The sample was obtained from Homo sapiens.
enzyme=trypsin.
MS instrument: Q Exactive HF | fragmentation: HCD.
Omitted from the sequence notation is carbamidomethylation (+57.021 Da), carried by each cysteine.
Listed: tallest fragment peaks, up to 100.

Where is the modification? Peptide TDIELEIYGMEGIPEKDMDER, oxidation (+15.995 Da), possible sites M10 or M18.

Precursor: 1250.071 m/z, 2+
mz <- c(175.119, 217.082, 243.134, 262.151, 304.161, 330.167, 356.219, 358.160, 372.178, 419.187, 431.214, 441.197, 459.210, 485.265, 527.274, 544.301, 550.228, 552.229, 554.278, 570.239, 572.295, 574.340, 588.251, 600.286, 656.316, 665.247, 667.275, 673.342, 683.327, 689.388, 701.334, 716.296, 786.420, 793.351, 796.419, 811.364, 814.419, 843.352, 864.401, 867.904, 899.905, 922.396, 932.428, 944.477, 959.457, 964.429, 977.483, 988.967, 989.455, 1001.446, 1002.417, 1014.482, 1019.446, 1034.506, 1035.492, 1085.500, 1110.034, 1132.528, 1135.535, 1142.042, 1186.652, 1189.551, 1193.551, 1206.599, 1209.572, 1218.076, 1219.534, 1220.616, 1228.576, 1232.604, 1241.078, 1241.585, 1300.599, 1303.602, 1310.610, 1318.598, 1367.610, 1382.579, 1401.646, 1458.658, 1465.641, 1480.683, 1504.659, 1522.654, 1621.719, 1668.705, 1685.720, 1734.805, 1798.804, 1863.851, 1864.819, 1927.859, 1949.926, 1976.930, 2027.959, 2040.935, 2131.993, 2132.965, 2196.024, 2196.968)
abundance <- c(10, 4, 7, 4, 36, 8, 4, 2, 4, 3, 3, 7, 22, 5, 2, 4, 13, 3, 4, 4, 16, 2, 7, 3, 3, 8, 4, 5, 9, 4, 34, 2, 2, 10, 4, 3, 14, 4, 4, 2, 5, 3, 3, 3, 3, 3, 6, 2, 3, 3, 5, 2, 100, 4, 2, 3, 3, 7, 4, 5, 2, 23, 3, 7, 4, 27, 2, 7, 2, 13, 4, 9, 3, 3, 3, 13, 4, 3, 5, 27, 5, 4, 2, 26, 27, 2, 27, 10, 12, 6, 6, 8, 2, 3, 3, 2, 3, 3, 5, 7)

It sits on M10: TDIELEIYGM[Oxidation]EGIPEKDMDER. Localization to M10 is in line with y4 at 550.228, y8 at 1019.446 and y10 at 1189.551; localization to M18 is not.

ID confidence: 99%
Assignments: y8 at 1019.446, y2 at 304.161, b6 at 701.334, y14-64 at 1621.719, y14 at 1685.720, parent-64(2+) at 1218.076, y13-64 at 1458.658, y13 at 1522.654, y10 at 1189.551, b4 at 459.210, b5 at 572.295, b7 at 814.419, y4 at 550.228, y11 at 1318.598, y15 at 1798.804, y6 at 793.351, y1 at 175.119, y15-64 at 1734.805, b6-18 at 683.327, parent-18(2+)+i at 1241.585, b3 at 330.167, y16 at 1927.859, internal IE at 243.134, b4-18 at 441.197, y9 at 1132.528, y16-64 at 1863.851, b8 at 977.483, internal IELE at 485.265, y12 at 1465.641, y8-17 at 1002.417, y15(2+) at 899.905, a6 at 673.342, y19(2+) at 1142.042, parent-18(2+) at 1241.078, a5 at 544.301, b9 at 1034.506, b7-18 at 796.419, internal ELE at 372.178, y14(2+) at 843.352, b12 at 1367.610, internal IEL at 356.219, b2 at 217.082, b13 at 1480.683, b5-18 at 554.278, y19-64(2+) at 1110.034, y3 at 419.187, b12-64 at 1303.602, y7 at 922.396, a4 at 431.214, y18(2+) at 1085.500, y16(2+) at 964.429, y16-64(2+) at 932.428, y8-18 at 1001.446, y11-18 at 1300.599, y14-64(2+) at 811.364, y17-64 at 1976.930, y17 at 2040.935, b17 at 1949.926, internal DIE at 358.160, y14-17 at 1668.705, y13-18 at 1504.659, internal PEKDMD at 716.296, y15-64(2+) at 867.904